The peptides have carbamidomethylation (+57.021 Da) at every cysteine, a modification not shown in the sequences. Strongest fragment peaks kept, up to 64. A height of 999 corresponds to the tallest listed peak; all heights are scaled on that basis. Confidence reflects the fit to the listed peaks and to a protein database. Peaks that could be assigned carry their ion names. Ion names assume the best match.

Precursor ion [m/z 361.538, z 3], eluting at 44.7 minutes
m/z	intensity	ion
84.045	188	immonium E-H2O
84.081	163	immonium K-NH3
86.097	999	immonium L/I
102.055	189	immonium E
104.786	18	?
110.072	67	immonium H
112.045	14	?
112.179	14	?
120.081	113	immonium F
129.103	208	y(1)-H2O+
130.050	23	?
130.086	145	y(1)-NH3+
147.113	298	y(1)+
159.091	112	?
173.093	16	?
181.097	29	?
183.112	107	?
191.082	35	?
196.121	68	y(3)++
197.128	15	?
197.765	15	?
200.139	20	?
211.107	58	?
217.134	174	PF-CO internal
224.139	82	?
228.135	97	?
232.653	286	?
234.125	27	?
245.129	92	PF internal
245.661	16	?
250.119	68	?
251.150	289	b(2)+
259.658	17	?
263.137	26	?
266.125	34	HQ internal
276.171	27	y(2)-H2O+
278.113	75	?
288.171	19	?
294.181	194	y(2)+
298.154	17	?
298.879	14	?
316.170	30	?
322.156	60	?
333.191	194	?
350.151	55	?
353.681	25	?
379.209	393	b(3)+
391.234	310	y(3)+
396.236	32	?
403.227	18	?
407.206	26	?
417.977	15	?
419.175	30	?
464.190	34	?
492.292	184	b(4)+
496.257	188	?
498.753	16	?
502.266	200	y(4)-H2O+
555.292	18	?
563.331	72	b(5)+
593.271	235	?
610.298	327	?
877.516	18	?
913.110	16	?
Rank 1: LHQIAEPFK (99%)
Chemical formula: C51H79N13O13
Monoisotopic mass: 1081.5920 Da
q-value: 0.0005

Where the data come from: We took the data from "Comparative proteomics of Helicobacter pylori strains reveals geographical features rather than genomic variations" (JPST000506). Experimental condition: organism: Helicobacter pylori. The protease here was trypsin.